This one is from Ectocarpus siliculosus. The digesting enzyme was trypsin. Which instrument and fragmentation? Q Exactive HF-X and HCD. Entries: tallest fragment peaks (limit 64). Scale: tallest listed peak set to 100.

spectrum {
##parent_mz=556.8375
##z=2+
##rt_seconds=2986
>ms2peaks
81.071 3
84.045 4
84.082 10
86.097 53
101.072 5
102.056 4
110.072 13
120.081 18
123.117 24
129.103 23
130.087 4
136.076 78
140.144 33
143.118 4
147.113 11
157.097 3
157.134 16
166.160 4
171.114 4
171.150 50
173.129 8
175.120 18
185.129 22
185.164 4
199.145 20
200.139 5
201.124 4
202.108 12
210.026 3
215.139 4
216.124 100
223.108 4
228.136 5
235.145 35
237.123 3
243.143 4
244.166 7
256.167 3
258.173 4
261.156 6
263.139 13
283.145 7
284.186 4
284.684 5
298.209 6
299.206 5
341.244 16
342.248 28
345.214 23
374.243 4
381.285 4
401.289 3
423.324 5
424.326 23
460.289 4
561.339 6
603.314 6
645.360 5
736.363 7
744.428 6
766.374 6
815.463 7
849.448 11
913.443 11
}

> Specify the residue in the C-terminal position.
The residue is lysine (K).

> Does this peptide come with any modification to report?
No reportable modification.

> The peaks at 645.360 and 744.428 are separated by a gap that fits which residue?
Observed difference: 99.068. Matching residue: valine (V). Residue mass: 99.068.

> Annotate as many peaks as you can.
84.08	K-17 immonium
86.10	L/I immonium
129.10	y1-18
130.09	y1-17
147.11	y1
157.13	a2
185.13	b2
345.21	y3
645.36	y6
744.43	y7
815.46	y8

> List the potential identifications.
LAIAVNSVPTK
How sure: almost certain

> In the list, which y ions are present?
y1, y3, y6, y7 and y8.

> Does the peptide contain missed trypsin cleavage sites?
None present.